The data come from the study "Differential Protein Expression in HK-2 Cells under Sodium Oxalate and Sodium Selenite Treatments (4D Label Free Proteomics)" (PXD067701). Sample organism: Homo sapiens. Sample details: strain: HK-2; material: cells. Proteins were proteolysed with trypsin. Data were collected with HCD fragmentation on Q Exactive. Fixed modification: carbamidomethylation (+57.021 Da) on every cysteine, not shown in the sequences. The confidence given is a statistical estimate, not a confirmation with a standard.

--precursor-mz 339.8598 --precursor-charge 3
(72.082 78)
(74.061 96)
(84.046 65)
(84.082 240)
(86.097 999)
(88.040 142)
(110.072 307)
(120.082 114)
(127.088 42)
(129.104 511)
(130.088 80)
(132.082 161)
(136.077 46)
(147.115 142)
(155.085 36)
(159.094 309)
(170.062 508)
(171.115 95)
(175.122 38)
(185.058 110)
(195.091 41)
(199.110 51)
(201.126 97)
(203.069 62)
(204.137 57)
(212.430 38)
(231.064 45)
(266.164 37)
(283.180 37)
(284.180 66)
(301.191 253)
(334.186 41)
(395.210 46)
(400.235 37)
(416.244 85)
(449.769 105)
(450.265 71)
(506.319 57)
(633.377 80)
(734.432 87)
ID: WPTGFKPGK [99%]
PTMs: none; Monoisotopic mass: 1016.5444 Da; Bonds covered: 6 of 8; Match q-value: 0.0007; Protein's organism: Homo sapiens; Peptide ends: one end was not made by the enzyme; Order taken from the database: G4-K6
Peak identities:
y1: 147.115
y1++: 74.061
y2: 204.137
y3: 301.191
y6: 633.377
y7: 734.432
y8++: 416.244
y1-H2O: 129.104
y1-NH3: 130.088
y3-H2O: 283.180
p-NH3+++: 334.186
K-NH3 immonium: 84.082
F immonium: 120.082
W immonium: 159.094